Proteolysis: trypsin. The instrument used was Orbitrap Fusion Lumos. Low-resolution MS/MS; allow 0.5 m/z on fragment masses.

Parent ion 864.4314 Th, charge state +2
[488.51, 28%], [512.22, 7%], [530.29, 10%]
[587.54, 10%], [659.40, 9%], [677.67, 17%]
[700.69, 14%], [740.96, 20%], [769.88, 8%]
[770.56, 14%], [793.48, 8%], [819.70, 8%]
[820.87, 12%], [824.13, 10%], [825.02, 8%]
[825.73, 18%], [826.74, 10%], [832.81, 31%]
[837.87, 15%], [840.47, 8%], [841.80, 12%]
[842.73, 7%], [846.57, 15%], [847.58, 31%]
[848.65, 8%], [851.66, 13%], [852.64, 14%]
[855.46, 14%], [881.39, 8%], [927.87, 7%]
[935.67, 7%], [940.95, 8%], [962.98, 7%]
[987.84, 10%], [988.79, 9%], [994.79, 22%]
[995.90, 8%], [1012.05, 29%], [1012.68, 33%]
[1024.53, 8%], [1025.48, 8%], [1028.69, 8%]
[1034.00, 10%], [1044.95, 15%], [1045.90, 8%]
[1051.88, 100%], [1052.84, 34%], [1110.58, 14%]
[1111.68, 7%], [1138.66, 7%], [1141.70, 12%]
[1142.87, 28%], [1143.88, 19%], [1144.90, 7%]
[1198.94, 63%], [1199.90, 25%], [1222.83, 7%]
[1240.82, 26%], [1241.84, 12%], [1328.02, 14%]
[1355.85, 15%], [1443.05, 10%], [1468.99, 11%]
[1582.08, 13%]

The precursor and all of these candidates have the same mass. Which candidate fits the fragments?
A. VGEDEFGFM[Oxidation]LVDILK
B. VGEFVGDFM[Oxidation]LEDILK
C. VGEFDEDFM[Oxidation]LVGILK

Best fit: A

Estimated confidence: confident, 99%
Peak assignments: 488.51 (y4); 587.54 (y5); 677.67 (b6); 700.69 (y6); 847.58 (y7); 848.65 (y7+i); 994.79 (y8); 995.90 (y8+i); 1028.69 (b9); 1051.88 (y9); 1052.84 (y9+i); 1141.70 (b10); 1198.94 (y10); 1199.90 (y10+i); 1222.83 (b11-18); 1240.82 (b11); 1241.84 (b11+i); 1328.02 (y11); 1355.85 (b12); 1443.05 (y12); 1468.99 (b13); 1582.08 (b14)